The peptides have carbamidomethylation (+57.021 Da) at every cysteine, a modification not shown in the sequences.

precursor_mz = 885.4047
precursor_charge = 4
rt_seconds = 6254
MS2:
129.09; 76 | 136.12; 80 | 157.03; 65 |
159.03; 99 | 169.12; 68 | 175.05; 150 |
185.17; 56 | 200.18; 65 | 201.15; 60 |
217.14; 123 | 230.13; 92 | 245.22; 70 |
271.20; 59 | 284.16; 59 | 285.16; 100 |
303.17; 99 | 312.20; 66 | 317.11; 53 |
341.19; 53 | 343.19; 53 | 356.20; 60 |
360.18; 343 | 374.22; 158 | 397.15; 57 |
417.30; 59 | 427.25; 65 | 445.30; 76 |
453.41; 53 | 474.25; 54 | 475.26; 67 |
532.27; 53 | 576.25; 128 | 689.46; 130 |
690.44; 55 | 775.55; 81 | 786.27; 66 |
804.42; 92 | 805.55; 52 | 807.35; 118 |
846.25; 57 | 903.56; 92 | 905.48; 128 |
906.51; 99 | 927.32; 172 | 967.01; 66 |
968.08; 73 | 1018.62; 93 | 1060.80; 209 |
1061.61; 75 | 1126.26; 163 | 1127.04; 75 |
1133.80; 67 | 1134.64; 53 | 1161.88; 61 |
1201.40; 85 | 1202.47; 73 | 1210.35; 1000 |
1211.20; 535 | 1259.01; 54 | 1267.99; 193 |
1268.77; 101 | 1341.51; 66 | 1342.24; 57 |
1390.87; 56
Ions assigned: 136.12 immonium Y | 159.03 immonium W | 175.05 y1 or b2 | 285.16 b3-H2O | 303.17 b3 | 312.20 y2 | 356.20 b4-H2O | 374.22 b4 | 427.25 b5-H2O | 445.30 b5 | 453.41 y7²⁺ | 475.26 y3 | 532.27 b6 | 576.25 y4 | 689.46 y5 | 690.44 y5 M+1 | 775.55 y13²⁺ | 804.42 y6 | 805.55 y6 M+1 | 807.35 y20³⁺ | 905.48 y7 | 1018.62 y8 | 1060.80 y17²⁺ | 1126.26 y18²⁺ | 1161.88 y19²⁺ | 1210.35 y20²⁺ | 1267.99 y21²⁺ | 1341.51 y22²⁺
ID: SSQAASDNPFDPAMWERVPGFDDLTDITYHR
How sure: very high, 99%
Theoretical neutral mass: 3537.5895 Da; Precursor mass error: +0.0 ppm; Share of listed intensity explained: 53%; Bond coverage: 18 of 30; Protein: 1,4-dihydroxy-2-naphthoyl-CoA synthase (menB, A0QRD3); Protein positions: 2-32; Protein's organism: Mycolicibacterium smegmatis; Measured neutral mass: 3537.590 Da

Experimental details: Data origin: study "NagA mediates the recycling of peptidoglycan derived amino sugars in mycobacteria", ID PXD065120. The sample originates from Mycolicibacterium smegmatis. Recorded for this sample: material: whole cells; medium: Middlebrook 7H9; time: mid-exponential phase (OD600 0.8); genotype: wild type. The protein sample was treated with trypsin for digestion. Spectrometer: Orbitrap Fusion. Fragments were measured at unit resolution, so match them within 0.5 m/z.